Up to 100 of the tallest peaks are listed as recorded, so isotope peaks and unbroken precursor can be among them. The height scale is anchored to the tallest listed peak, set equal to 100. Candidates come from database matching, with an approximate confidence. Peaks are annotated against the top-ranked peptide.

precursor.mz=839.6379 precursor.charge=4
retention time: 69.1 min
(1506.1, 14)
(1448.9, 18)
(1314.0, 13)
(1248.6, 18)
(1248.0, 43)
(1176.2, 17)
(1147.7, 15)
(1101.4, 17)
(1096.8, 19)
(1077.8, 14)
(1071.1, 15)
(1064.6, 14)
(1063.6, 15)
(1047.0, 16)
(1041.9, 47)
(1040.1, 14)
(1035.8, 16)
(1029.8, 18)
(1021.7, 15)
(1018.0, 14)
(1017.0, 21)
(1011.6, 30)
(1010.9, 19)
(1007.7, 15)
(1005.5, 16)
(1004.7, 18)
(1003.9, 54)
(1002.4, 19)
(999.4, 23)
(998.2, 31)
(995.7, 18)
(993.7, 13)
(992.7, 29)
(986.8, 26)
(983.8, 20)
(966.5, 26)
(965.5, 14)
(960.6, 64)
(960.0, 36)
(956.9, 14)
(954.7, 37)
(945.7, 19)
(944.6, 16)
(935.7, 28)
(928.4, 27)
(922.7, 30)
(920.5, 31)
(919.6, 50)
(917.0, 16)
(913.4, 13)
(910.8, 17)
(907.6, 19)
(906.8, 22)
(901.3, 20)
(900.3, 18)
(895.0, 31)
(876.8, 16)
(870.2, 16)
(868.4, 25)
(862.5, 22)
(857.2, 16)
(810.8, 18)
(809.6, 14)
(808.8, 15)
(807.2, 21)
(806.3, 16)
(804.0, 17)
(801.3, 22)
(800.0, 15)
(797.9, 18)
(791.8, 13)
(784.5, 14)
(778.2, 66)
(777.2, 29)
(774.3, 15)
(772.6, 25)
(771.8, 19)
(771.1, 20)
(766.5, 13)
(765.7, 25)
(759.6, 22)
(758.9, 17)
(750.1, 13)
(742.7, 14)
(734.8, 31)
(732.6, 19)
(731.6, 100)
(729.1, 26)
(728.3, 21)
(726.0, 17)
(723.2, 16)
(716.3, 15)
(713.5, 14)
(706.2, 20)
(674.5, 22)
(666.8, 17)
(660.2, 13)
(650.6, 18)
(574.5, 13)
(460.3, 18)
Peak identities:
- 460.3: y4
- 674.5: y6 +TL
- 731.6: y7 +G
- 862.5: y8 +M
- 919.6: y9 +G
- 1063.6: y11 +GS
- 954.7: b16 2+
- 1010.9: b17 2+ +L
- 1248.0: b24 2+
- 713.5: y7-H2O
- 1448.9: y16 or b28 2+
- 732.6: y7 13C
- 920.5: y9 13C
Assignment: ESES(fo)C(cam)DC(cam)LQGFQLTHSLGGGTGSGMGTLLISK
Reliability: very low
Close rivals: ES(fo)ESC(cam)DC(cam)LQGFQLTHSLGGGTGSGMGTLLISK (very low); ESESC(cam)DC(cam)LQGFQLT(fo)HSLGGGTGSGMGTLLISK (very low); ESESC(cam)DC(cam)LQGFQLTHS(fo)LGGGTGSGMGTLLISK (very low)
Too few site-determining ions to place the modification firmly.
Observed mass: 3354.522 Da

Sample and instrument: The study's record names Mus musculus and Rattus norvegicus. Cleaved with trypsin. Fragmentation | CID. MS2 resolution: low (0.5 m/z tolerance).